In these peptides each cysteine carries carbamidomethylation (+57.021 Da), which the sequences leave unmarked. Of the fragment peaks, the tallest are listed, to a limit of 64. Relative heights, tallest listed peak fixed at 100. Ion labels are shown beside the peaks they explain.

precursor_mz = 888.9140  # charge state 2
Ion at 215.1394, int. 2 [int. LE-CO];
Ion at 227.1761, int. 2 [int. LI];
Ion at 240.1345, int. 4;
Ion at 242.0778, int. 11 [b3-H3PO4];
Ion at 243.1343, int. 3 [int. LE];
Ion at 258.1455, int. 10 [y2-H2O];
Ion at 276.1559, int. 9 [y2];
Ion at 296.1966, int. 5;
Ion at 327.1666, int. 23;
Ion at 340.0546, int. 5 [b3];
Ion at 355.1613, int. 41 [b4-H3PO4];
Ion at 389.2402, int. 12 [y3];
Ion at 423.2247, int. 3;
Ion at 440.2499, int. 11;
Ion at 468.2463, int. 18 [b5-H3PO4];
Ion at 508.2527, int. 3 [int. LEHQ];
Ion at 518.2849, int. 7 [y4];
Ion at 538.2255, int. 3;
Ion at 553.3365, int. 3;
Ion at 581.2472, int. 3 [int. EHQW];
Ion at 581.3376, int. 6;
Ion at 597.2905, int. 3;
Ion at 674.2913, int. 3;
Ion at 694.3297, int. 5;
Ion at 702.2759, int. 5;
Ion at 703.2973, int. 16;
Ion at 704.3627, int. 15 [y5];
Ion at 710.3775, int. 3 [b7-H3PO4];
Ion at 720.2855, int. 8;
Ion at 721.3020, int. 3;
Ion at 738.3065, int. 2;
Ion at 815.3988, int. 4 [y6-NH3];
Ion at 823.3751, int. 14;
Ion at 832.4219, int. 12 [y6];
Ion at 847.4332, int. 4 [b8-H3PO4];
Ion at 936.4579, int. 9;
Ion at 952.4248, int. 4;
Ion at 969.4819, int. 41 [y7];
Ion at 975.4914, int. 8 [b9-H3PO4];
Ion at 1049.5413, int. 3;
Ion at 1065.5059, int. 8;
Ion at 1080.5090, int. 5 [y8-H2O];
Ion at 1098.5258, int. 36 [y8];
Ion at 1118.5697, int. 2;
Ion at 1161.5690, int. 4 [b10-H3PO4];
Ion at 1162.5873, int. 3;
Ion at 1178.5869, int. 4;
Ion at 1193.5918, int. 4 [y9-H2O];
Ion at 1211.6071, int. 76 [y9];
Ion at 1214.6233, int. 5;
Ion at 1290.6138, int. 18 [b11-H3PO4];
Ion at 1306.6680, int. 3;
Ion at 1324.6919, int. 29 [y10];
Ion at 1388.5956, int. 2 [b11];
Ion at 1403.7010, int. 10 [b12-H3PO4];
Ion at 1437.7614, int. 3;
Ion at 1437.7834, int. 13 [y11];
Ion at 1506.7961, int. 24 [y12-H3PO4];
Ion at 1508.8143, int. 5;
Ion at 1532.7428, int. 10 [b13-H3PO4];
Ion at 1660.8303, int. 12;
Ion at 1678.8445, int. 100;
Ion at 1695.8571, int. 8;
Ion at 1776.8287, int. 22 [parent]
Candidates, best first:
1) GDS(+79.97)LILEHQWELEK - very strong, 99%
Modified residues: phosphorylation on S3 | Chemical formula: C76H118N19O28P | Calculated mass: 1775.8131 Da | Intensity explained: 62% | Cleavages seen: 10 of 13 | Species: Homo sapiens | Neutral mass: 1775.813 Da | Order not fixed by the main ion series: G1-S3, E13-K14

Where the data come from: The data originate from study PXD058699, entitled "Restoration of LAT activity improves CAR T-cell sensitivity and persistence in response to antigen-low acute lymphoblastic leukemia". Sample organism: Homo sapiens. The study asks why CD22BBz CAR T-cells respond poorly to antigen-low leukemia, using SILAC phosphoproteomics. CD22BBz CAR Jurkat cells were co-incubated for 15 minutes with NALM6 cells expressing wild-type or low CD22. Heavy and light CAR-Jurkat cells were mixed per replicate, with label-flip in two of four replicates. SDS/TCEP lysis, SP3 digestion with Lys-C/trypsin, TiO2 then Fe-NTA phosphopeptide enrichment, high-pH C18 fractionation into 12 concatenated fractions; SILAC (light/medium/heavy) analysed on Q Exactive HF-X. Protein cleavage by trypsin. Acquisition instrument: Q Exactive HF-X. Where isotope peaks gave a fragment's charge, it was converted to its singly charged m/z.